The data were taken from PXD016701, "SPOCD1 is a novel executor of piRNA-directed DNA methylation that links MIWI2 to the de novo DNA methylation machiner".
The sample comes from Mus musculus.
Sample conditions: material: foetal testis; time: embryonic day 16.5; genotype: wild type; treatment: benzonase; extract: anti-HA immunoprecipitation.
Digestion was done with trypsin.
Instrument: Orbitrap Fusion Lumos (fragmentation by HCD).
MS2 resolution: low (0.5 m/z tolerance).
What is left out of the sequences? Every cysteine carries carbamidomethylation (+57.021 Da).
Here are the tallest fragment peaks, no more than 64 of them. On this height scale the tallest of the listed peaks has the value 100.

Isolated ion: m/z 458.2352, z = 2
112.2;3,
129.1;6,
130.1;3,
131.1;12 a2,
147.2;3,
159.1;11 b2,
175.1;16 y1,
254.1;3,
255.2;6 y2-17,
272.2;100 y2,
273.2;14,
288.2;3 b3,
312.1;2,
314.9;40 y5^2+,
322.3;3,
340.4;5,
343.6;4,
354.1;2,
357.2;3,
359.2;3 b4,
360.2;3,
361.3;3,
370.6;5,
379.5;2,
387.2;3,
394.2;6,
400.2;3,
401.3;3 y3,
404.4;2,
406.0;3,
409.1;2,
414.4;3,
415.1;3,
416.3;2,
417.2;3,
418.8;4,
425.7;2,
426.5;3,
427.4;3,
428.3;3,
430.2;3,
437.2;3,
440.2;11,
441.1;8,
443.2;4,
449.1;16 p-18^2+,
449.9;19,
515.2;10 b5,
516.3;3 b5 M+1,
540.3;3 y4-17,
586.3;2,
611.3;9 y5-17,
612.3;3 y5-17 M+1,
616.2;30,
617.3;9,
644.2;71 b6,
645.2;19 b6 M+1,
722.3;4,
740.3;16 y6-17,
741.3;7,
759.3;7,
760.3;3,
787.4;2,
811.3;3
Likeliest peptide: SAEAREPR (prob. 99%)
Formula: C36H62N14O14; Monoisotopic mass: 914.4570 Da; Explained intensity: 61%; Bond coverage: 6 of 7; Protein match: RNA cytosine C(5)-methyltransferase NSUN2 (Nsun2, Q1HFZ0); Protein positions: 446-453; Taxon: Mus musculus; Measured neutral mass: 914.456 Da